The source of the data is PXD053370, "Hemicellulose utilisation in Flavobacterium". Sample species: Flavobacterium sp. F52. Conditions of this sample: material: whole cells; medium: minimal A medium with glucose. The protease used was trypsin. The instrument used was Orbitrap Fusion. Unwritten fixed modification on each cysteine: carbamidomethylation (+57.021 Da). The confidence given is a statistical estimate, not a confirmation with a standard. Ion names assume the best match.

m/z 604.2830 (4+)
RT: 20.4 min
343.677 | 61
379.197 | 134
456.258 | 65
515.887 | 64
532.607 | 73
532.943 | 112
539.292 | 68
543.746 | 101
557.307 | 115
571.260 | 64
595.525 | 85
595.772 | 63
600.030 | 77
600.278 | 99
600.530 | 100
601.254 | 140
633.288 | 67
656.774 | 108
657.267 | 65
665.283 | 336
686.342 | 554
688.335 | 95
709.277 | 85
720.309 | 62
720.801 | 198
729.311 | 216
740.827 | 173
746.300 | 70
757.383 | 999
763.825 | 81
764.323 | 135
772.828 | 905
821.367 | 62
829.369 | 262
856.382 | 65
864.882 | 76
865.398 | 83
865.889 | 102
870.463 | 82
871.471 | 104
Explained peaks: 543.746 y8^2; 601.254 y9^2; 665.283 y10^2; 729.311 y11^2; 772.828 y12^2; 829.369 y13^2; 864.882 y14^2; 456.258 b4; 557.307 b5; 686.342 b6; 343.677 b6^2; 757.383 b7; 379.197 b7^2; 870.463 b8; 633.288 y10-CH4SO^2; 656.774 y10-NH3^2; 720.309 y11-H2O^2; 720.801 y11-NH3^2; 740.827 y12-CH4SO^2; 763.825 y12-H2O^2; 764.323 y12-NH3^2; 856.382 y14-NH3^2; 539.292 b5-H2O; 600.030 precursor-NH3^4; 600.278 precursor-NH3^4 iso1; 600.530 precursor-NH3^4 iso2
Peptide matches:
* GRELTEALSQQDFHEQNM[Oxidation]HK (highly likely)
Modified residues: oxidation on M18; Theoretical neutral mass: 2413.1081 Da; Precursor mass error: -2.1 ppm; Matched intensity: 82%; Bond coverage: 9 of 19; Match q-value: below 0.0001; Measured neutral mass: 2413.103 Da